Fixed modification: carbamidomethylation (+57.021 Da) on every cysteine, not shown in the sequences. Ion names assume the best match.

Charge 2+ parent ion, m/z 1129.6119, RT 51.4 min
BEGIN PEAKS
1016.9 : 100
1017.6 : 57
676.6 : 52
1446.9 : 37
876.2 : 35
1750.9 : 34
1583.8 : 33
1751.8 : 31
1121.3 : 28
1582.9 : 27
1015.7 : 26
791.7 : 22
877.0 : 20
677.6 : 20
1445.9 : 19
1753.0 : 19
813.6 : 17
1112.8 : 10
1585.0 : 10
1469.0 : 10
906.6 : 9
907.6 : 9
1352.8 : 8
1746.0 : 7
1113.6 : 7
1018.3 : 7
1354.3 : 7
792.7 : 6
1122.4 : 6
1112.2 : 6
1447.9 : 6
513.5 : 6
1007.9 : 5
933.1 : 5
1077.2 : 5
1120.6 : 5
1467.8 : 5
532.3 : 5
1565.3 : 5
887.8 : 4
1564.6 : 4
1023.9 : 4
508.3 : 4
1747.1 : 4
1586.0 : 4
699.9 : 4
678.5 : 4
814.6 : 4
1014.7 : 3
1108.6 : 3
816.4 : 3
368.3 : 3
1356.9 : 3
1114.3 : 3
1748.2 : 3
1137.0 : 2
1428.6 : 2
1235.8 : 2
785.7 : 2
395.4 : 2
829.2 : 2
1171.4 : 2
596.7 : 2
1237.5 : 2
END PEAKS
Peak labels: b4 = 395.4; b5 = 508.3; y4 = 513.5; b7 or y5 = 676.6; a8 = 785.7; y6 = 791.7; y6 isotope = 792.7; b8 = 813.6; b8 isotope = 814.6; y15++ = 876.2; y7 = 906.6; y18++ = 1016.9; b10 = 1023.9; prec-H2O++ = 1120.6; b11 = 1137.0; y10 = 1235.8; b13 = 1352.8; y12 = 1445.9; b14 = 1467.8; y13 = 1582.9; y13 isotope = 1583.8; b16 = 1746.0; b16 isotope = 1747.1; y15 = 1750.9; y15 isotope = 1751.8
Interpretation: LIPAIPAHPLLTDDDYPQIR, confident
Monoisotopic mass: 2257.2107 Da; Precursor error: -0.6 ppm; Cleavages seen: 10 of 19; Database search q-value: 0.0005; Residues whose order the peaks leave open: P3-A4, P6-A7, P9-L10, T12-D13, D15-Y16, P17-R20

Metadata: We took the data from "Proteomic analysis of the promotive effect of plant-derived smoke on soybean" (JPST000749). Protein digestion was performed with trypsin. The data come from LTQ Orbitrap. The fragment scans are low resolution (about ±0.5 m/z).